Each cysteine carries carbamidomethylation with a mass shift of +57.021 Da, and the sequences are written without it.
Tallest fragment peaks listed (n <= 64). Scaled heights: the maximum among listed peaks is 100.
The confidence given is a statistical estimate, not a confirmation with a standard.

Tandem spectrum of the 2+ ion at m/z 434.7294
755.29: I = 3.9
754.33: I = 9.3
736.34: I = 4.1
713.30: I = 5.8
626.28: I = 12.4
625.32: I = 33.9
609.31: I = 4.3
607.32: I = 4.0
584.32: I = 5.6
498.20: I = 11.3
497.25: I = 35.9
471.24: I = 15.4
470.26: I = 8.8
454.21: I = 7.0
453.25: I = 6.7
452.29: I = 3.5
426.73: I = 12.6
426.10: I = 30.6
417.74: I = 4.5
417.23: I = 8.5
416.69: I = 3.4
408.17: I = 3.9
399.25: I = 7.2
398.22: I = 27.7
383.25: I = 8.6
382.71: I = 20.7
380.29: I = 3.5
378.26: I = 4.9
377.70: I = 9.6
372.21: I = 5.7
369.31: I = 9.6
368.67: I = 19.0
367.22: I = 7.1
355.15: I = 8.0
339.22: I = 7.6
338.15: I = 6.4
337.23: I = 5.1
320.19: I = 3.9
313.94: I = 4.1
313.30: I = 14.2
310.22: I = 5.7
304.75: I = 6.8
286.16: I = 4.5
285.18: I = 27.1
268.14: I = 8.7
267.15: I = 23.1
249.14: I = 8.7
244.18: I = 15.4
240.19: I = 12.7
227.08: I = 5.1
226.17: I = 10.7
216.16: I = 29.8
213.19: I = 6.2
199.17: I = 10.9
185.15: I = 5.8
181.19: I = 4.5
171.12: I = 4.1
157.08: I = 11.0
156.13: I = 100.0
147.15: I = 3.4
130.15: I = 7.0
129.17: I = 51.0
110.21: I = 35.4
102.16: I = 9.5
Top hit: NEKVIEH, probability 99%
Molecular formula: C37H61N11O13; Theoretical neutral mass: 867.4450 Da; Error: -0.9 ppm; Share of listed intensity explained: 63%; Bond coverage: 6 of 6; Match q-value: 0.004; Neutral mass: 867.444 Da; Cleavage: one end was not made by the enzyme; Stretches of unproven order: none
Fragment matches: imm. H at 110.21, y1 at 156.13, a2 at 216.16, b2-18 at 226.17, b2 at 244.18, y4^2 at 249.14, y2-18 at 267.15, y2 at 285.18, y5^2 at 313.30, b3-17 at 355.15, b3 at 372.21, y6^2 at 377.70, y3-18 at 380.29, y3 at 398.22, y3+i at 399.25, prec-18^2 at 426.10, b4-18 at 453.25, b4-17 at 454.21, b4 at 471.24, y4 at 497.25, y4+i at 498.20, b5 at 584.32, y5-18 at 607.32, y5 at 625.32, y5+i at 626.28, b6 at 713.30, y6-18 at 736.34, y6 at 754.33, y6+i at 755.29

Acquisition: The sample under study is from Homo sapiens. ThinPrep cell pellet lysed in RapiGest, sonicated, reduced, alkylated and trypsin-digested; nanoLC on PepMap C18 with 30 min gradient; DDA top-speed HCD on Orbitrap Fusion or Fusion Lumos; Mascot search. Conditions of this sample: material: cervical cytology cells (ThinPrep liquid-based sample); method: Orbitrap Fusion Lumos, DDA. The protein sample was treated with trypsin for digestion. Low-resolution MS/MS; allow 0.5 m/z on fragment masses.